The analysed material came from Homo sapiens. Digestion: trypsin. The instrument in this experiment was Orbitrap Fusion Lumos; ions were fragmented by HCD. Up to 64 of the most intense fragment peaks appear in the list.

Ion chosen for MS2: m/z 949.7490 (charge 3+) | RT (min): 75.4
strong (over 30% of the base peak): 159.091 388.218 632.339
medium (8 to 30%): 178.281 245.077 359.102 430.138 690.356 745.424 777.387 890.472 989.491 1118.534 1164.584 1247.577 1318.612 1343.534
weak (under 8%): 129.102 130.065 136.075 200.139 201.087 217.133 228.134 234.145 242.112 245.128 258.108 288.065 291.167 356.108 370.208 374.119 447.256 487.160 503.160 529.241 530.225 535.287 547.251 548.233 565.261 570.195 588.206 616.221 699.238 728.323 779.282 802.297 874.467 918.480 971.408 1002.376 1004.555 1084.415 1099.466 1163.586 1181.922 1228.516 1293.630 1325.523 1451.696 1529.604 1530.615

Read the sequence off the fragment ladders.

The precursor's neutral mass is 2846.225 Da, given m/z 949.7490 and charge 3+.

y ladder, read from the C-terminal end, beginning with water plus a proton (19.018):
y2 234.145: +215.127 = a gap consistent with K + S
y3 291.167: +57.022 = G
y4 388.218: +97.051 = P
y5 535.287: +147.069 = F
y6 632.339: +97.052 = P
y7 745.424: +113.085 = L/I
y8 874.467: +129.043 = E
y9 989.491: +115.024 = D
y10 1118.534: +129.043 = E
y11 1247.577: +129.043 = E
y12 1318.612: +71.035 = A
Going from the last y ion to the whole peptide (MH+): 1528.62 = residues left unassigned

b ladder, starting at 1.007 for a proton, read from the N-terminus:
b2 228.134: +227.127 = a gap consistent with A + R, or L/I + N, or Q + V
b? 565.261: +337.127 = residues left unassigned
b? 728.323: +163.062 = Y
b? 971.408: +243.085 = a gap consistent with D + Q, or E + N, or G + W
b? 1099.466: +128.058 = Q
b? 1228.516: +129.050 = E
b? 1343.534: +115.018 = D
b? 1529.604: +186.070 = W

That gives <gap 227.127><gap 337.127>Y<gap 243.085>QEDWAEEDELPFPG<gap 215.127>; these steps do not settle the rest. L = Leu or Ile.

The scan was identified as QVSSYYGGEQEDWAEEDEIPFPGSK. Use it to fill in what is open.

227.127: QV, 227.127 by calculation
337.127: SSY, 337.127 by calculation
243.085: GGE, 243.086 by calculation
215.127: SK, 215.127 by calculation
Whole peptide: calculated 2846.220 Da, measured 2846.225.

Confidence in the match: firm, 99%
Annotation: 129.102 y1-H2O | 136.075 immonium Y | 159.091 immonium W | 200.139 a2 | 201.087 internal-AE | 217.133 internal-PF-CO | 228.134 b2 | 234.145 y2 | 242.112 internal-PGS | 245.077 internal-ED | 245.128 internal-PF | 258.108 internal-EQ | 291.167 y3 | 356.108 internal-EED-H2O | 370.208 y4-H2O | 374.119 internal-EED | 388.218 y4 | 503.160 internal-EEDE | 535.287 y5 | 547.251 b5-H2O | 548.233 b5-NH3 | 565.261 b5 | 632.339 y6 | 728.323 b6 | 745.424 y7 | 874.467 y8 | 971.408 b9 | 989.491 y9 | 1099.466 b10 | 1118.534 y10 | 1228.516 b11 | 1247.577 y11 | 1318.612 y12 | 1325.523 b12-H2O | 1343.534 b12 | 1529.604 b13 | 1530.615 b13 isotope